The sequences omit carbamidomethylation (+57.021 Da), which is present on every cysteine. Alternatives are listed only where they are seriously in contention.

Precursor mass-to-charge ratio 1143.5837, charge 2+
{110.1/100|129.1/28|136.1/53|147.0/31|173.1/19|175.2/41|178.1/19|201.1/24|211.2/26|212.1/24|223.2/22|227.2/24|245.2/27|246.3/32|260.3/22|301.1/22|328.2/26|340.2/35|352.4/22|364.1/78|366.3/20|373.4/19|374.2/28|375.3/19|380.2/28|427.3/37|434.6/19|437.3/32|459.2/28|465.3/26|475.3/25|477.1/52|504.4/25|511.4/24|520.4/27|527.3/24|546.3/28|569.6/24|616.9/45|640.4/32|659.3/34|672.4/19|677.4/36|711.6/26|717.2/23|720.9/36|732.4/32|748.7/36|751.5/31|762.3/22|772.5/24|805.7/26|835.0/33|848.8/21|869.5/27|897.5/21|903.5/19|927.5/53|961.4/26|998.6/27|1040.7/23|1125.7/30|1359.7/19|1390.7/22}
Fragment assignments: 175.2 y1, 375.3 y3, 640.4 y5, 1040.7 y9, 805.7 y14^2, 201.1 b2, 364.1 b3, 477.1 b4, 677.4 b6, 459.2 b4-H2O, 659.3 b6-H2O, 772.5 b7-H2O, 173.1 a2, 762.3 a7, 927.5 y8 or b8, 1359.7 y12 or b12, 110.1 imm. H, 136.1 imm. Y
Best candidate: AEYLLSLHGFDLASEQHTVR (99%)
Elemental formula: C102H156N28O32 | Precursor error: +3.8 ppm | Intensity explained: 36% | Backbone bonds with an ion: 8 of 19 | Observed mass: 2285.153 Da | Residues the ladder does not order: A1-E2, L5-S6, L7-D11, L12-E15, Q16-H17, T18-V19

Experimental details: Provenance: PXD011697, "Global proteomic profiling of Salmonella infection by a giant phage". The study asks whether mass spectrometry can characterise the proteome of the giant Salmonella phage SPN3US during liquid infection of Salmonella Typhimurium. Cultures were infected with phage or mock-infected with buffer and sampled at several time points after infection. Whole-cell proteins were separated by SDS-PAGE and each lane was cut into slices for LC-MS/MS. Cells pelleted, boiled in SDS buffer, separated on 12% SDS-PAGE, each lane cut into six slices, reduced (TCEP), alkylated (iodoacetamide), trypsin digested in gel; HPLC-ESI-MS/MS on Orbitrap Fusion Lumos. Recorded for this sample: organism: Salmonella enterica serovar Typhimurium; material: cells; medium: M9CA medium with glucose. Proteins were proteolysed with trypsin. Acquired on Orbitrap Fusion Lumos. Fragment tolerance: 0.5 m/z.